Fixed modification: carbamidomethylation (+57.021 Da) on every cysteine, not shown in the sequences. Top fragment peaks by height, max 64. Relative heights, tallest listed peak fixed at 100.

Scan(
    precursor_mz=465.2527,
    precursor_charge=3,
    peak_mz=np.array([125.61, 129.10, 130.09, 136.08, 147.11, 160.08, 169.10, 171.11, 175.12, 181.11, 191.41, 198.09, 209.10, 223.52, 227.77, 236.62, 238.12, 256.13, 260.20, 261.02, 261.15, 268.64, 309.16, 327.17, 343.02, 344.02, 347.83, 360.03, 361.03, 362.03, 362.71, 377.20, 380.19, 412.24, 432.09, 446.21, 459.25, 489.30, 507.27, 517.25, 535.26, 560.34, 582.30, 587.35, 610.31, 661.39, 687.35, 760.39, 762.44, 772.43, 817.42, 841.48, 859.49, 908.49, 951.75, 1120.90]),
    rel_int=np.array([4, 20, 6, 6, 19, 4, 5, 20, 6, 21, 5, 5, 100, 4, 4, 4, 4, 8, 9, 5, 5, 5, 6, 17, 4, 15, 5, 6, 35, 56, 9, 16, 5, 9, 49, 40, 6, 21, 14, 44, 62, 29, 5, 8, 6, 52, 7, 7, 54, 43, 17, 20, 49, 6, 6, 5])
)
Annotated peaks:
147.11 → y1 +K
260.20 → y2 +L
489.30 → y4 +TQ
560.34 → y5 +A
661.39 → y6 +T
762.44 → y7 +T
859.49 → y8 +P
209.10 → b2 +HA
377.20 → b4 +PA
535.26 → b6 +SA
129.10 → y1-H2O
130.09 → y1-NH3
841.48 → y8-H2O
446.21 → b5-H2O
517.25 → b6-H2O
181.11 → a2
507.27 → a6
459.25 → prec-H2O³⁺
169.10 → int. AP
238.12 → int. PAS-H2O
256.13 → int. PAS
327.17 → int. APAS
Best match: HAPASAPTTATQLK 99%
Modified residues: none | Chemical formula: C60H100N18O20 | Calculated mass: 1392.7361 Da | Mass error: +0.1 ppm | Explained intensity: 62% | Cleavages seen: 9 of 13 | Organism: Trichoplusia ni | Residues the ladder does not order: H1-A2, P3-A4, S5-A6, T11-Q12

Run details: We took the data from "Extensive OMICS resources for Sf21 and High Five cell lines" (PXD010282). The study's record names Spodoptera frugiperda and Trichoplusia ni. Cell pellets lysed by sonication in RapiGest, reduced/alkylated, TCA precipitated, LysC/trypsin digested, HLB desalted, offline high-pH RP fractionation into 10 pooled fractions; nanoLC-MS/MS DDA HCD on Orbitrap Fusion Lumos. Experimental condition: strain: High Five; material: cells; extract: tryptic peptides, high pH reversed-phase prefractionated; method: MaxQuant Andromeda peak list, HCD FTMS. Digested with trypsin. Processing: isotope clusters collapsed and converted to charge 1; other peaks left as measured.